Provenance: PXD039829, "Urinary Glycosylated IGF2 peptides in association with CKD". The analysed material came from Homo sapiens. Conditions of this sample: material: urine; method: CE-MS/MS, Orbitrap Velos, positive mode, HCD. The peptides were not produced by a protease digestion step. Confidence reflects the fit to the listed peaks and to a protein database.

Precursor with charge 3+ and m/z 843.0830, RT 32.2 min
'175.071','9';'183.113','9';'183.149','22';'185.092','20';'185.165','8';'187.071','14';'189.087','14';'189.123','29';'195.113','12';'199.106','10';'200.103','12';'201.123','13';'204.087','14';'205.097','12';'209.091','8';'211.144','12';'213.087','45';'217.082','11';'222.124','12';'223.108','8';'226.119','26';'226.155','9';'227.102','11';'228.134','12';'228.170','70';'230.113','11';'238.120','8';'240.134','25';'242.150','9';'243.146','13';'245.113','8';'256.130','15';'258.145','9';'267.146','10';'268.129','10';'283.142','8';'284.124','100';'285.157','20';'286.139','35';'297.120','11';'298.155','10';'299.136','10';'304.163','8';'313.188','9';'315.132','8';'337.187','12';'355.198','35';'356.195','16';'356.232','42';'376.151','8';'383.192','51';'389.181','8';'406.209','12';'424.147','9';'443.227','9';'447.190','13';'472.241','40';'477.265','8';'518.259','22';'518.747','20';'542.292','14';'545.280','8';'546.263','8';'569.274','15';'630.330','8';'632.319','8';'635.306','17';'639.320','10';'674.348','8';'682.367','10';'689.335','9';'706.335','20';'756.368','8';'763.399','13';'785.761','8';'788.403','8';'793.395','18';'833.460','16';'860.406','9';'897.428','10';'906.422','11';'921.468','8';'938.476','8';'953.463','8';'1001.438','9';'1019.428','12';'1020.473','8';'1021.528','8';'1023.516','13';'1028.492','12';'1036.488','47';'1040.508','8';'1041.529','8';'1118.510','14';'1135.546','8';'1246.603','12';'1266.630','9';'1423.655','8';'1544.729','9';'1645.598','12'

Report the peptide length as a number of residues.
Residues: 23.

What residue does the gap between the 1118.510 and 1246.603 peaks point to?
Measured gap 128.093 versus residue mass 128.095: a match to lysine (K).

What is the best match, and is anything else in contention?
VKQADSGSSEEKQLYNKYPDAVA, 99%

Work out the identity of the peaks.
189.123 y2
211.144 b2-NH3
228.170 b2
242.150 y3-H2O
284.124 int PDA
286.139 int DAV
315.132 int QAD
356.232 b3
376.151 int YPD
383.192 int PDAV
406.209 int YNK
443.227 int KQAD
447.190 int YPDA
472.241 y5
542.292 b5
569.274 int YNKY
632.319 y11-H2O(2+)
635.306 y6
763.399 y7
860.406 b9
921.468 y16(2+)
938.476 b17-NH3(2+)
1028.492 b18(2+)
1040.508 y9
1118.510 b11
1246.603 b12

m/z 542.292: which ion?
Peak at m/z 542.292, assigned b5: the first 5 residues (VKQAD), charge 1+.

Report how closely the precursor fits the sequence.
m/z calculated: 843.0819. Resulting error: +1.3 ppm.